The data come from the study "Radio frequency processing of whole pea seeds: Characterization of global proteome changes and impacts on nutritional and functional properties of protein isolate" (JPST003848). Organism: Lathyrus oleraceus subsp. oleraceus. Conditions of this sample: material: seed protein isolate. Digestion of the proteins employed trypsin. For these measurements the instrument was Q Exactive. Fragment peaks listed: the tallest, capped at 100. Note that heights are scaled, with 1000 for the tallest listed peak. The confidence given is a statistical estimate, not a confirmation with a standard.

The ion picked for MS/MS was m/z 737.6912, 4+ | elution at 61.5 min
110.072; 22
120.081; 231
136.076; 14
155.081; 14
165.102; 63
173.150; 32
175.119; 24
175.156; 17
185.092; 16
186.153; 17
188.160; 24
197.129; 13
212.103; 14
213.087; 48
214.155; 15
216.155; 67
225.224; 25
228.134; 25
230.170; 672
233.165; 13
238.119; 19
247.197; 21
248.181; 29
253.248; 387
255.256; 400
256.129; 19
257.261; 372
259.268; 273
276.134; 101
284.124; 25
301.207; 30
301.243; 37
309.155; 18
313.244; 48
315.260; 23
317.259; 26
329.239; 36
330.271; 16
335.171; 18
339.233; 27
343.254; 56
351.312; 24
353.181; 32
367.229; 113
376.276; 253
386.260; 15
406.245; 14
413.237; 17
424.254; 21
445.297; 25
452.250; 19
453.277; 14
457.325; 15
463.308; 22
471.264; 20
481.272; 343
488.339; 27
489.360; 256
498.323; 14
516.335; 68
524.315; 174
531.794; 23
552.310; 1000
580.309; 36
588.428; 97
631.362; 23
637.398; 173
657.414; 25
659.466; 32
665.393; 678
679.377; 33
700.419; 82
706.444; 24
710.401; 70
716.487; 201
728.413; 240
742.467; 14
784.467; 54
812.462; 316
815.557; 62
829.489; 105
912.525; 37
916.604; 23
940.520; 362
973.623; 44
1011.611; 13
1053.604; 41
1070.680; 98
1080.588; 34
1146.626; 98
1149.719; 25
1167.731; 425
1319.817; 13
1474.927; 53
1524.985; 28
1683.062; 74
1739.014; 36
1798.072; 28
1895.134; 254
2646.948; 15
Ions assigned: 376.276 y1 | 489.360 y2 | 588.428 y3 | 659.466 y4 | 716.487 y5 | 815.557 y6 | 916.604 y7 | 973.623 y8 | 1070.680 y9 | 1167.731 y10 | 1524.985 y11 | 1683.062 y13 | 1798.072 y14 | 1895.134 y15 | 367.229 b1 | 481.272 b2 | 552.310 b3 | 665.393 b4 | 812.462 b5 | 940.520 b6 | 1053.604 b7 | 1149.719 y10-H2O | 339.233 a1 | 453.277 a2 | 524.315 a3 | 637.398 a4 | 784.467 a5 | 912.525 a6 | 155.081 internal PG | 185.092 internal PD-CO | 213.087 internal PD | 228.134 internal VGA | 238.119 internal PGT-H2O | 256.129 internal PGT | 276.134 internal FQ | 284.124 internal PDA | 353.181 internal PPGT | 445.297 internal SK(tmt) | 452.250 internal PPGTV | 498.323 internal ASK(tmt)-H2O | 516.335 internal ASK(tmt) | 631.362 internal DASK(tmt) | 728.413 internal PDASK(tmt) | 110.072 imm H | 120.081 imm F | 230.170 whole tag
Putative peptide: (tmt)-HNAIFQIPDASK(tmt)PPGTVGAVLK(tmt)
Match probability: 0.99
Could also be: none close
Modifications: a TMT 6/10/11-plex tag on the N-terminus, a TMT 6/10/11-plex tag on K12 and a TMT 6/10/11-plex tag on K22
Formula: C127[13C]12H226N31[15N]3O35
Explained intensity: 70%
Bond coverage: 20 of 21
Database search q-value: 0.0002
Protein's organism: Pisum sativum
Observed mass: 2946.736 Da
Residues the ladder does not order: A10-S11